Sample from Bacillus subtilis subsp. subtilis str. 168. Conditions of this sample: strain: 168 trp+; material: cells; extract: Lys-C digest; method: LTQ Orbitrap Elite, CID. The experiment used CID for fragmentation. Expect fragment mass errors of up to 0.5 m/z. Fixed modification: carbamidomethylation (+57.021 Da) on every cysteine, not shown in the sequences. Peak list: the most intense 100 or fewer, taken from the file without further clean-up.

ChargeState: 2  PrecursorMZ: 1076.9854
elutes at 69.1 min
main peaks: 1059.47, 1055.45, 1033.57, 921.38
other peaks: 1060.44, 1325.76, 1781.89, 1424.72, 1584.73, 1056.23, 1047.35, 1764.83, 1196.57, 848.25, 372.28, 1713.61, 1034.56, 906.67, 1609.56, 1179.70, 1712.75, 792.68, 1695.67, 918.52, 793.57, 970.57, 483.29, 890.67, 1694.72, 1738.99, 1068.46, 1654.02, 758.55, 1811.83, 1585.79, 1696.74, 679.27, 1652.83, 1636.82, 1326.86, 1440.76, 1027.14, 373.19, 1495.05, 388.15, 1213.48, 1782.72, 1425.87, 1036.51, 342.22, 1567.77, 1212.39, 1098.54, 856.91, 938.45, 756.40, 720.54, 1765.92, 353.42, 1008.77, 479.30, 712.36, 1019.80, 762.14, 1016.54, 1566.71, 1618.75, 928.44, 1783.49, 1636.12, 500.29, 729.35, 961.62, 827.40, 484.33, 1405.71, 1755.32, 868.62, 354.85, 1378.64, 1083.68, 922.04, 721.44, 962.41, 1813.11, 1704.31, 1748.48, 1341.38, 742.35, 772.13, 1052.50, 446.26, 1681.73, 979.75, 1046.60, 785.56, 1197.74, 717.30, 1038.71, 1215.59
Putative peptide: [Carbamyl]-GIQVQCVECDYKEEPQK, 0.80
Peak labels:
m/z 372.28: y3
m/z 758.55: y6
m/z 921.38: y7
m/z 1036.51: y8
m/z 1196.57: y9
m/z 1325.76: y10
m/z 1424.72: y11
m/z 1584.73: y12
m/z 1712.75: y13
m/z 856.91: y13^2
m/z 1811.83: y14
m/z 906.67: y14^2
m/z 970.57: y15^2
m/z 1027.14: y16^2
m/z 342.22: b3
m/z 729.35: b6
m/z 1652.83: b13
m/z 1781.89: b14
m/z 483.29: y4-H2O
m/z 1566.71: y12-H2O
m/z 1567.77: y12-NH3
m/z 1694.72: y13-H2O
m/z 712.36: b6-NH3
m/z 1215.59: b10-NH3
m/z 1378.64: b11-NH3
m/z 1764.83: b14-NH3
m/z 1197.74: y9 13C
m/z 1326.86: y10 13C
m/z 1425.87: y11 13C
m/z 1585.79: y12 13C
m/z 1654.02: b13 13C
m/z 1695.67: y13-H2O 13C
m/z 1765.92: b14-NH3 13C
m/z 1782.72: b14 13C